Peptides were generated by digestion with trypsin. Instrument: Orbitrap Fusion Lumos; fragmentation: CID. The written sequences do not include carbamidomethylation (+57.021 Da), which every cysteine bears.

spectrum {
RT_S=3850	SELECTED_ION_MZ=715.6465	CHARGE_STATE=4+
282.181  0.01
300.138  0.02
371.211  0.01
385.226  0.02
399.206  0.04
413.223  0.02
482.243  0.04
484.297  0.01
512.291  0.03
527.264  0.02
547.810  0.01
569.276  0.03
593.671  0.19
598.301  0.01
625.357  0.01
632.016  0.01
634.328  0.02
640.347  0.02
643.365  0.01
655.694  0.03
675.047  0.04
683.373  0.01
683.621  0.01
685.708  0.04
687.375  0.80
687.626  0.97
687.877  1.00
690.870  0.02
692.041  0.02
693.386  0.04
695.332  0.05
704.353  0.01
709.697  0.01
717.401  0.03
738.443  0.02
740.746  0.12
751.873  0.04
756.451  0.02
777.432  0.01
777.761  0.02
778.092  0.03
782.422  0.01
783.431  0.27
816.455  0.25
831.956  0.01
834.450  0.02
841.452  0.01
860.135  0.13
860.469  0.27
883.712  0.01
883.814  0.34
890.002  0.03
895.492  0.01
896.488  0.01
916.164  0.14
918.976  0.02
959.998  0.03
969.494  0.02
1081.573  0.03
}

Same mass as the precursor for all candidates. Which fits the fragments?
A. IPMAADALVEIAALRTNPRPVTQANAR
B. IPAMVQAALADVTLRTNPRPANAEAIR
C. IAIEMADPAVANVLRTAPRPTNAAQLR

(B)
Matched b and y ions stand at 4 for A, 20 for B and 1 for C.

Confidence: almost certain
Peak annotations: 841.45 [y8+], 547.81 [y10++], 890.00 [y16++], 593.67 [y16+++], 632.02 [y17+++], 655.69 [y18+++], 693.39 [y19+++], 740.75 [y21+++], 783.43 [y22+++], 816.46 [y23+++], 860.14 [y24+++], 883.81 [y25+++], 916.16 [y26+++], 687.38 [y26++++], 282.18 [b3+], 413.22 [b4+], 512.29 [b5+], 640.35 [b6+], 782.42 [b8+], 1081.57 [b11+], 834.45 [b24+++], 831.96 [y15-NH3++], 385.23 [a4+], 484.30 [a5+], 300.14 [int. PAM], 399.21 [int. PAMV], 527.26 [int. PAMVQ], 598.30 [int. PAMVQA], 687.63 [y26++++ iso1], 687.88 [y26++++ iso2], 860.47 [y24+++ iso1]